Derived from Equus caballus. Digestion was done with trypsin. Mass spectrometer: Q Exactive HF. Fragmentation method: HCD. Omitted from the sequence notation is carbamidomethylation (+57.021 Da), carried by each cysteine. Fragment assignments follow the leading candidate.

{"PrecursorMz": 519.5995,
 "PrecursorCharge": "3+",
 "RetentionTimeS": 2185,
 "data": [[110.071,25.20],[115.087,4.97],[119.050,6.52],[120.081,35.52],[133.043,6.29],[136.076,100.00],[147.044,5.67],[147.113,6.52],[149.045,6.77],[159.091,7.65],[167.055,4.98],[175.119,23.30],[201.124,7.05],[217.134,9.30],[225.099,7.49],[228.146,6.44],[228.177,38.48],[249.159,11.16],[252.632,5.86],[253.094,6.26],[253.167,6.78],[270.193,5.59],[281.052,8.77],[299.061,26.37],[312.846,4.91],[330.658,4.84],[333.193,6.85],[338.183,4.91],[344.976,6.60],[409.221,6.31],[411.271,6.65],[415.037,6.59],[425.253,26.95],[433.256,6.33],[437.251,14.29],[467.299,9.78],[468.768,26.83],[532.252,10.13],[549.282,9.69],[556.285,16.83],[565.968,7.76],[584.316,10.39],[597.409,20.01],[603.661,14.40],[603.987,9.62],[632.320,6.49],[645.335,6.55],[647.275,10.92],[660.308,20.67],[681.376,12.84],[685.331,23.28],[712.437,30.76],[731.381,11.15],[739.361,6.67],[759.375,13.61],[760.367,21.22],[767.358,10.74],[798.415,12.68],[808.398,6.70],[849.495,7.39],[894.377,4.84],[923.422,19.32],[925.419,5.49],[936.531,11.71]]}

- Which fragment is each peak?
  m/z 175.119: y1
m/z 409.221: y3
m/z 556.285: y4
m/z 685.331: y5
m/z 798.415: y6
m/z 532.252: b4
m/z 660.308: b5
m/z 330.658: b5 2+
m/z 759.375: b6
m/z 228.146: y2-H2O
m/z 632.320: a5
m/z 731.381: a6
m/z 120.081: Imm-F
m/z 136.076: Imm-Y

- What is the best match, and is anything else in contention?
    DRPYQVLEFYAR	secure, 99%